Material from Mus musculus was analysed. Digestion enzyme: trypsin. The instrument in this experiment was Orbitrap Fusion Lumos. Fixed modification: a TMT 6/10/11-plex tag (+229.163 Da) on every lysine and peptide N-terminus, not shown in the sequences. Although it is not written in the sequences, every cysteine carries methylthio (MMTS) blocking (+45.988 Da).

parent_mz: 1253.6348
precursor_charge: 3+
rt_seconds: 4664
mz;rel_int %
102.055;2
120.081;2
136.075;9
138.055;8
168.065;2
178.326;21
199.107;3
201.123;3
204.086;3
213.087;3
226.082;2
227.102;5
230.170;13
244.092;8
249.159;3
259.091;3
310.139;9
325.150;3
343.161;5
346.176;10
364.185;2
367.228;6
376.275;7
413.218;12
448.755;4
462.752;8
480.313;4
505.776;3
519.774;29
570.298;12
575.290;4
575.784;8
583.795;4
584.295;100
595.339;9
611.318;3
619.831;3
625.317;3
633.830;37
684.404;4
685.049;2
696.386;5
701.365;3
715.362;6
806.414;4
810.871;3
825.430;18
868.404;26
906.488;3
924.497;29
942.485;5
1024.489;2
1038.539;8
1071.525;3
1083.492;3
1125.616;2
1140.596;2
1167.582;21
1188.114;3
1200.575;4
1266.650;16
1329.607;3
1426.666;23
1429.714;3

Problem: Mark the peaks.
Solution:
y6 684.404
y8 942.485
y9 1071.525
y10 1200.575
y11 1329.607
y12 1426.666
y15 2+ 868.404
b1 367.228
b2 480.313
b3 595.339
b4 696.386
b5 825.430
b5 2+ 413.218
b6 924.497
b6 2+ 462.752
b7 1038.539
b7 2+ 519.774
b8 1167.582
b8 2+ 584.295
b9 1266.650
b9 2+ 633.830
b10 1429.714
b10 2+ 715.362
y2-H2O 227.102
y14-H2O 2+ 810.871
b6-H2O 906.488
b8-H2O 2+ 575.290
b8-NH3 2+ 575.784
b9-NH3 2+ 625.317
b12-H2O 2+ 806.414
internal-IS 201.123
internal-PD 213.087
internal-NE-H2O 226.082
internal-NE 244.092
internal-EE 259.091
internal-PPD 310.139
internal-EVN-H2O 325.150
internal-EVN 343.161
internal-YIS-H2O 346.176
internal-YIS 364.185
Imm-E 102.055
Imm-Y 136.075
whole tag 230.170

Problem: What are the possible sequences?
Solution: HLDTEVNEVYISLLPAPPDPEEEEEIARVEP
How sure: very high, 99%

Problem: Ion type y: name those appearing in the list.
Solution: y6, y8, y9, y10, y11, y12 and y15.

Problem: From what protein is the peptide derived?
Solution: Heat shock protein beta-2 (Hspb2, Q99PR8), residues 152 to 182.

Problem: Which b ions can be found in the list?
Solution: b1, b2, b3, b4, b5, b6, b7, b8, b9 and b10.